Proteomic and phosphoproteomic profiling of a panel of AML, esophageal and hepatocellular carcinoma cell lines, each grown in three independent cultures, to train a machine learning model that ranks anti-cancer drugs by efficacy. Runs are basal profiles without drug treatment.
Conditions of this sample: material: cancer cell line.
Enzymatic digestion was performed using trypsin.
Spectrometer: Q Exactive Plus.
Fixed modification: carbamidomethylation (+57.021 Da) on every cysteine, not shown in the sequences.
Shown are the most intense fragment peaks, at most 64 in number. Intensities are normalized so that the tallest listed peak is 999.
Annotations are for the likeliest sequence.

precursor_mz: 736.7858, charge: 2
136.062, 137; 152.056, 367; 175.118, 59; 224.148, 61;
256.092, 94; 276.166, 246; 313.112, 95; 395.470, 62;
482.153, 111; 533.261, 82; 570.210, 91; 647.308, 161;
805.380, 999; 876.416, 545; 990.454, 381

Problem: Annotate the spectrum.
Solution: 175.118 is y1 +R, 276.166 is y2 +T, 533.261 is y4 +QE, 647.308 is y5 +N, 805.380 is y7 +GT, 876.416 is y8 +A, 990.454 is y9 +N, 256.092 is b3-H3PO4, 570.210 is b6-H3PO4

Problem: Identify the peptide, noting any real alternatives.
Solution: GES[Phospho]ENAGTNQETR
Reliability: 99%

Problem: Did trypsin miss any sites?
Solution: No missed cleavages.

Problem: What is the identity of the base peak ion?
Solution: The signal at m/z 805.380 corresponds to y7, namely the last 7 residues (GTNQETR), charge 1+.

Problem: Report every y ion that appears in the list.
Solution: y1, y2, y4, y5, y7, y8 and y9.